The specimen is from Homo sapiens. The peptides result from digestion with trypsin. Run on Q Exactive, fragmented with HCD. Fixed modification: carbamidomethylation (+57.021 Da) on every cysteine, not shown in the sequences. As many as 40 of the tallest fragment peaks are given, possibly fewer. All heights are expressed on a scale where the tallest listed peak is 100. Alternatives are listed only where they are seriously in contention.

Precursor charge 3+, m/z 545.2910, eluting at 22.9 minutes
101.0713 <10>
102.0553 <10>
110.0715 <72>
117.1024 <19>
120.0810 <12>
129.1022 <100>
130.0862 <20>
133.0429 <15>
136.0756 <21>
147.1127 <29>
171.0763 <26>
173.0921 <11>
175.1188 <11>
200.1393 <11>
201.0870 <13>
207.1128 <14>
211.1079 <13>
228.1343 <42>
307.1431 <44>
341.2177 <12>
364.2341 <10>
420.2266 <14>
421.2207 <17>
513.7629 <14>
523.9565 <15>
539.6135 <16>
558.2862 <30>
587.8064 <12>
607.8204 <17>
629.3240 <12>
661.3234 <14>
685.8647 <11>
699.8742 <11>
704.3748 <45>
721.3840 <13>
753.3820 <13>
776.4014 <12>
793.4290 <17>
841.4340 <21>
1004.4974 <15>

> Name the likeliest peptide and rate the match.
KALM[Oxidation]GLYHGQVLCK
Confidence: 99%

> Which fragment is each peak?
101.0713: imm(Q) | 110.0715: imm(H) | 129.1022: y(1)-H2O | 130.0862: y(1)-NH3 | 133.0429: imm(C(cam)) | 136.0756: imm(Y) | 147.1127: y(1) | 200.1393: b(2) | 228.1343: QV internal | 307.1431: y(2) | 341.2177: QVL internal | 420.2266: y(3) | 421.2207: y(7)^2+ | 523.9565: p-CH4SO^3+ | 539.6135: p-NH3^3+ | 558.2862: b(10)^2+ | 587.8064: y(10)^2+ | 607.8204: b(11)^2+ | 629.3240: y(11)-CH4SO^2+ | 661.3234: y(11)^2+ | 704.3748: y(6) | 721.3840: y(13)-CH4SO^2+ | 753.3820: y(13)^2+ | 776.4014: b(7)-NH3 | 793.4290: b(7) | 841.4340: y(7) | 1004.4974: y(8)

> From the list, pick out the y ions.
y1, y2, y3, y6, y7, y8, y10, y11 and y13.

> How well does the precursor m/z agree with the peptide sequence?
The calculated m/z equals 545.2899; accordingly, the error equals +1.9 ppm.